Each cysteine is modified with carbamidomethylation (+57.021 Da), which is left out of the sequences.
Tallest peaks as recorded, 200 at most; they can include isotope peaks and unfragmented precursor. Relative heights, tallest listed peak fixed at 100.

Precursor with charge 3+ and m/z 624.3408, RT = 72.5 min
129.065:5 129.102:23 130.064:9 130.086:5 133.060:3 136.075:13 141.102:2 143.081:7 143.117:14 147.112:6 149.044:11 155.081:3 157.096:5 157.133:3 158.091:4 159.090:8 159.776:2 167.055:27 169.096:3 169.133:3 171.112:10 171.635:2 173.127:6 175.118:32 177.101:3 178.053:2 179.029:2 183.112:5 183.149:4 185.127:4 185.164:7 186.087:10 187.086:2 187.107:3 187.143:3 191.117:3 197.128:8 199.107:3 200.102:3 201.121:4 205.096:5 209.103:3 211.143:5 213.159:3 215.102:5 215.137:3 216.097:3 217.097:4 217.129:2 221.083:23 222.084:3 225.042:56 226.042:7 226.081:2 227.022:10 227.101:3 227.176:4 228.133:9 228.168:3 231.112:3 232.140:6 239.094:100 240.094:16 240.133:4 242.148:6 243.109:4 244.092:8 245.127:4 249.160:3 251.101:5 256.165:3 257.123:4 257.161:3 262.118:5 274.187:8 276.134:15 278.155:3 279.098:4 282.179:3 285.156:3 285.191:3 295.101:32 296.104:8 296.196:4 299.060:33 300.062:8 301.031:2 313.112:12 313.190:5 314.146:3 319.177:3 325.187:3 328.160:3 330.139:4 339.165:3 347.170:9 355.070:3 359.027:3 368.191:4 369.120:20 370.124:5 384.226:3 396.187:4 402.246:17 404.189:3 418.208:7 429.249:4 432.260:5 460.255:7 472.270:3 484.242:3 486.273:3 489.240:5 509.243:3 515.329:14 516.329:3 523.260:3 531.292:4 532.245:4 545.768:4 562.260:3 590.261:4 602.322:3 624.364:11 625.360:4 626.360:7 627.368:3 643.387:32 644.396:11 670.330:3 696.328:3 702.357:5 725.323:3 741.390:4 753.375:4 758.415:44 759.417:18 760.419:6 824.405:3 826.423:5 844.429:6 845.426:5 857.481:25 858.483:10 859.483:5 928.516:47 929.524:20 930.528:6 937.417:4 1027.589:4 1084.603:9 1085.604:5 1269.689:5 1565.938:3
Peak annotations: 143.08 -> b2, 158.09 -> y1-NH3, 175.12 -> y1, 200.10 -> internal AAG, 228.13 -> internal GVA, 228.17 -> a3, 242.15 -> internal AIG, 243.11 -> internal GQG, 256.17 -> b3, 257.12 -> internal AGQ, 257.16 -> y2-NH3, 274.19 -> y2, 276.13 -> internal GFA, 285.16 -> internal QGV, 285.19 -> a4, 313.19 -> b4, 314.15 -> internal AGQG, 328.16 -> internal AAGQ, 347.17 -> internal GFAA, 402.25 -> y3, 429.25 -> y7²⁺, 432.26 -> a5, 460.26 -> b5, 515.33 -> y4, 516.33 -> y4 isotope, 531.29 -> b6, 626.36 -> y5-NH3, 627.37 -> y5-NH3 isotope, 643.39 -> y5, 644.40 -> y5 isotope, 741.39 -> y6-NH3, 758.42 -> y6, 759.42 -> y6 isotope, 760.42 -> y6 2nd isotope, 826.42 -> b10-H2O, 844.43 -> b10, 845.43 -> b10 isotope, 857.48 -> y7, 858.48 -> y7 isotope, 859.48 -> y7 2nd isotope, 928.52 -> y8, 929.52 -> y8 isotope, 930.53 -> y8 2nd isotope, 1027.59 -> y9, 1084.60 -> y10, 1085.60 -> y10 isotope, 1269.69 -> y12
Candidate: AAIGFAAGQGVAVDQLQVR - 99%
Calculated monoisotopic mass: 1870.0061 Da; Error: -2.9 ppm; Explained intensity: 37%; Backbone bonds with an ion: 16 of 18; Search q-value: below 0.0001; Source protein: Glycine--tRNA ligase beta subunit (glyS, A0A0K2GG37); Organism: Nitrospira moscoviensis; Order taken from the database: G8-Q9

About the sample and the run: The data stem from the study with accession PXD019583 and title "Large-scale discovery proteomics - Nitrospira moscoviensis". Sample organism: Nitrospira moscoviensis. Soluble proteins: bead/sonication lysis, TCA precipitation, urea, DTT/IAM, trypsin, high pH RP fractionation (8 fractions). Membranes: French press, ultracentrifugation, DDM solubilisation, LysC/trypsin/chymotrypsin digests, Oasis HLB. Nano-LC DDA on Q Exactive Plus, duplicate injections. The protease here was trypsin.